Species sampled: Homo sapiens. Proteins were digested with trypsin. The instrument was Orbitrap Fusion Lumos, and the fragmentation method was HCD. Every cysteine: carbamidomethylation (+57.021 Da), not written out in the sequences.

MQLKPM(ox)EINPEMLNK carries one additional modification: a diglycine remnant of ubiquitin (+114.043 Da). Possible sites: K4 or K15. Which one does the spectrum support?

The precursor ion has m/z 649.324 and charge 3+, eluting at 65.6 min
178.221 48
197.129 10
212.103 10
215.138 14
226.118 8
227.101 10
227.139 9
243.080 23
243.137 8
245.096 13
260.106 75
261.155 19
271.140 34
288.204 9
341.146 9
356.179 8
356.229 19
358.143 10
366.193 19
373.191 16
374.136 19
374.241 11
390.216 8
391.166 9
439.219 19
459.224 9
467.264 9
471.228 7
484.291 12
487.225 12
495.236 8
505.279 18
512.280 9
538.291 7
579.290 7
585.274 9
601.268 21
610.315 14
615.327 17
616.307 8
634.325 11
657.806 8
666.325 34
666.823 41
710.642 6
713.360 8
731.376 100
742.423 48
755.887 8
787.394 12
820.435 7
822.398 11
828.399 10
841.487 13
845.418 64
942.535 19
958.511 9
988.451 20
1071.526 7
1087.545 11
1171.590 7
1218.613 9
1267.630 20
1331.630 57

The modification is on K4: MQLK(gg)PM(ox)EINPEMLNK. Checked against y11^2 at 666.325, y6 at 731.376 and y11 at 1331.630: K4 fits, no fit for K15.

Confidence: almost certain, 99%
Interpreted peaks: {"261.16": "y2", "374.24": "y3", "505.28": "y4", "634.33": "y5", "731.38": "y6", "366.19": "y6^2", "845.42": "y7", "958.51": "y8", "1087.55": "y9", "1331.63": "y11", "666.33": "y11^2", "787.39": "y12^2", "260.11": "b2", "373.19": "b3", "615.33": "b4", "988.45": "b7", "356.23": "y3-H2O", "616.31": "y5-H2O", "713.36": "y6-H2O", "828.40": "y7-NH3", "1267.63": "y11-CH4SO", "657.81": "y11-NH3^2", "243.08": "b2-NH3", "212.10": "internal NP", "227.10": "internal PE", "245.10": "internal PM(ox)", "341.15": "internal NPE", "358.14": "internal PEM", "374.14": "internal PM(ox)E", "471.23": "internal PEML", "484.29": "internal QLK(gg)", "487.23": "internal PM(ox)EI", "585.27": "internal PEMLN", "601.27": "internal PM(ox)EIN", "666.82": "y11^2 iso1"}